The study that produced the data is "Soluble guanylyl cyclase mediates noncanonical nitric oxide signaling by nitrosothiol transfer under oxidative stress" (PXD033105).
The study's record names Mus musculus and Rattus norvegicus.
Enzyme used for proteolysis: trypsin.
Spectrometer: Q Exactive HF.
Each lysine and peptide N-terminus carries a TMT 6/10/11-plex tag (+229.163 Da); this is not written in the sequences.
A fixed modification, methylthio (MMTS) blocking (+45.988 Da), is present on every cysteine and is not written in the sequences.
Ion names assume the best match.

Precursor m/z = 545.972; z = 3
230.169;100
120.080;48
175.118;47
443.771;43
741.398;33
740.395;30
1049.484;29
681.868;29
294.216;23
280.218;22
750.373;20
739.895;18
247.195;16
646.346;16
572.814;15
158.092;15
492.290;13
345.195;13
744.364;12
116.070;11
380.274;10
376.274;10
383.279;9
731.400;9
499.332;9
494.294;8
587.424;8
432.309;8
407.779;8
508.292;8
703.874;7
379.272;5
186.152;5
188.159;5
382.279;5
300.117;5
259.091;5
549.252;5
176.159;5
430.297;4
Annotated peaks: y1 (175.118) | y4 (492.290) | y6 (750.373) | y9 (1049.484) | b1 (587.424) | b1++ (294.216) | b4++ (443.771) | b5++ (508.292) | b6++ (572.814) | b7++ (646.346) | b8++ (681.868) | b9++ (731.400) | y1-NH3 (158.092) | int. EE (259.091) | int. PSD (300.117) | Imm-F (120.080) | whole tag (230.169)
Peptide: KPSDEEFAVR
Match confidence: 0.99
Modifications: only the fixed ones
Chemical formula: C67[13C]8H120N16[15N]2O22
Matched intensity: 62%
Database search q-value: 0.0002
Measured neutral mass: 1634.894 Da
Order taken from the database: P2-D4